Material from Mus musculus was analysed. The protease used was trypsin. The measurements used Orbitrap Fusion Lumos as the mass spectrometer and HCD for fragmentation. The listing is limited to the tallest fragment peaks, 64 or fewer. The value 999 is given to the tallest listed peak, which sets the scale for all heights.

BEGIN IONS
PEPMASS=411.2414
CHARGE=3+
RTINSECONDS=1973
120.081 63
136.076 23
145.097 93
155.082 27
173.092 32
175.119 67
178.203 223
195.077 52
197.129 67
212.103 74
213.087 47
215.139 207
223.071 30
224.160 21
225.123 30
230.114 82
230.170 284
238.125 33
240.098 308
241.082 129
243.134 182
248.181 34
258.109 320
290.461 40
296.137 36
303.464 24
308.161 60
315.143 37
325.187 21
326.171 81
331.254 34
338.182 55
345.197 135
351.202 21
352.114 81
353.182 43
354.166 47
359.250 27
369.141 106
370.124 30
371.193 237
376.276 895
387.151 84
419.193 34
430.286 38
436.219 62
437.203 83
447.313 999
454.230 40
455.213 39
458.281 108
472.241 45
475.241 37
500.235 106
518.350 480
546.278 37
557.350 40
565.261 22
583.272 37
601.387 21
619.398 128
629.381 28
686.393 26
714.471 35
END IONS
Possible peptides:
- IEQELTAAK[TMT6plex] | near certain, 99%
Modifications: a TMT 6/10/11-plex tag on K9 | Calculated monoisotopic mass: 1230.7023 Da | Error: +0.1 ppm | Explained intensity: 70% | Species: Mus musculus | Residues the ladder does not order: I1-E2
Fragment matches: y1 +K[TMT6plex] = 376.276 | y2 +A = 447.313 | y2++ = 224.160 | y3 +A = 518.350 | y4 +T = 619.398 | b2 +IE = 243.134 | b3 +Q = 371.193 | b4 +E = 500.235 | y1-NH3 = 359.250 | y2-NH3 = 430.286 | y4-H2O = 601.387 | y5-H2O = 714.471 | b2-H2O = 225.123 | b3-H2O = 353.182 | b3-NH3 = 354.166 | a2 = 215.139 | a4 = 472.241 | internal TA-CO = 145.097 | internal TA-H2O = 155.082 | internal TA = 173.092 | internal EQ-CO = 230.114 | internal EQ-H2O = 240.098 | internal EQ = 258.109 | internal EQE-H2O = 369.141 | internal EQE = 387.151 | whole tag = 230.170